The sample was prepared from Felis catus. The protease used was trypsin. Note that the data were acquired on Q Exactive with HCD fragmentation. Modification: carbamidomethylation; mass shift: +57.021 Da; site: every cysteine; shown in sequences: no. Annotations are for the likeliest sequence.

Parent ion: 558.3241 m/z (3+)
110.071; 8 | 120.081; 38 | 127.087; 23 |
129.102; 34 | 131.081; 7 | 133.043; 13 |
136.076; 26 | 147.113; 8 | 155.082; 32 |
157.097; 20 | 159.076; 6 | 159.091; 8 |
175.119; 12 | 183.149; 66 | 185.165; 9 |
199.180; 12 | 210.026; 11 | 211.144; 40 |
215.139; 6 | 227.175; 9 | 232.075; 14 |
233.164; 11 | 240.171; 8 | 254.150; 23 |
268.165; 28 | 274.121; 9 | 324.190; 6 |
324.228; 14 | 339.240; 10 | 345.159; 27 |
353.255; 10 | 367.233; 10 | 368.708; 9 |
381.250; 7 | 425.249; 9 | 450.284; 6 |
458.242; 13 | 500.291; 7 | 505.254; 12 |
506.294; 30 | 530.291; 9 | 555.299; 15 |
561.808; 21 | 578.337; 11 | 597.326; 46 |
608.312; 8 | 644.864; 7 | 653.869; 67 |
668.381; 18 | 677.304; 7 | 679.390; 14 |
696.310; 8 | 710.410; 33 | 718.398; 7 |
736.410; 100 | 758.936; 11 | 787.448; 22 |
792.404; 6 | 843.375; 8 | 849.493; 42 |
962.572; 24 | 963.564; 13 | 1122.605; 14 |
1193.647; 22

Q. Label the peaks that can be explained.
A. 147.113: y1 | 450.284: y3 | 578.337: y4 | 679.390: y5 | 736.410: y6 | 368.708: y6++ | 849.493: y7 | 425.249: y7++ | 962.572: y8 | 1122.605: y9 | 561.808: y9++ | 1193.647: y10 | 597.326: y10++ | 653.869: y11++ | 710.410: y12++ | 758.936: y13++ | 506.294: y13+++ | 787.448: y14++ | 157.097: b2 | 254.150: b3 | 367.233: b4 | 718.398: y6-H2O | 644.864: y11-H2O++ | 129.102: a2 | 339.240: a4 | 127.087: int. GP-CO | 131.081: int. GT-CO | 155.082: int. GP | 159.076: int. GT | 183.149: int. PL-CO | 199.180: int. LL-CO | 211.144: int. PL | 227.175: int. LL | 232.075: int. AC | 268.165: int. GPL | 274.121: int. CL | 324.228: int. PLL | 345.159: int. LAC | 381.250: int. GPLL | 458.242: int. LLAC | 555.299: int. PLLAC | 668.381: int. PLLACL | 120.081: Imm-F | 133.043: Imm-C(cam)

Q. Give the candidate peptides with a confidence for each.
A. VGPLLACLIGTQFRK
Assignment confidence: confident